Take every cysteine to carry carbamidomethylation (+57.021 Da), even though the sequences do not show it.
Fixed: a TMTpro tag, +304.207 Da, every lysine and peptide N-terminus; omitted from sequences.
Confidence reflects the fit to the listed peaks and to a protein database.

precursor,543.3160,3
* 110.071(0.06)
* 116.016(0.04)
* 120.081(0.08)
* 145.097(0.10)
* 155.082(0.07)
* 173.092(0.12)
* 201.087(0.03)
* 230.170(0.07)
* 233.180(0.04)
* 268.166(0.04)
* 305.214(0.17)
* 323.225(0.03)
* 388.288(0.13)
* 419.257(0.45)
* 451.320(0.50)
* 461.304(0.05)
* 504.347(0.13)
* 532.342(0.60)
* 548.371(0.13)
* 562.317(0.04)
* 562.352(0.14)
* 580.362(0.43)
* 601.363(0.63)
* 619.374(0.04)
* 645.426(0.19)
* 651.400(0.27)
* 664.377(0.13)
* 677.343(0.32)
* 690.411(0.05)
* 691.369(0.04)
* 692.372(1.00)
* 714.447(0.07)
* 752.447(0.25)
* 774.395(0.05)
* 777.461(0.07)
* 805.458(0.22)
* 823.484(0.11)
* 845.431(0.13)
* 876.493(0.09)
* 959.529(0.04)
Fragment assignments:
145.097 → internal AT-28
155.082 → internal AT-18
173.092 → internal AT
201.087 → internal AE
305.214 → whole tag
419.257 → b1
451.320 → y1
504.347 → a2
532.342 → b2
562.352 → y2-18
580.362 → y2
651.400 → y3
664.377 → a3
692.372 → b3
752.447 → y4
777.461 → a4
805.458 → b4
823.484 → y5
876.493 → b5
959.529 → b6-18
What it could be:
1) NICIATAEK (0.99)
PTMs: only the fixed ones
Precursor mass error: +0.1 ppm
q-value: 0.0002
Residues the ladder does not order: none
Another precursor seems to contribute: AGEDPAVFKPPK, 4+, precursor 542.83. Ions: y2 548.371, b3 562.317, y3 645.426, b4 677.343, b5 774.395, b6 845.431

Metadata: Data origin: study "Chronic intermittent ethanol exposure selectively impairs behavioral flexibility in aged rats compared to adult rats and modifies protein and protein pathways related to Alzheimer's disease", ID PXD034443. The analysed material came from Rattus norvegicus. The protein sample was treated with trypsin for digestion. Spectrometer: Q Exactive HF.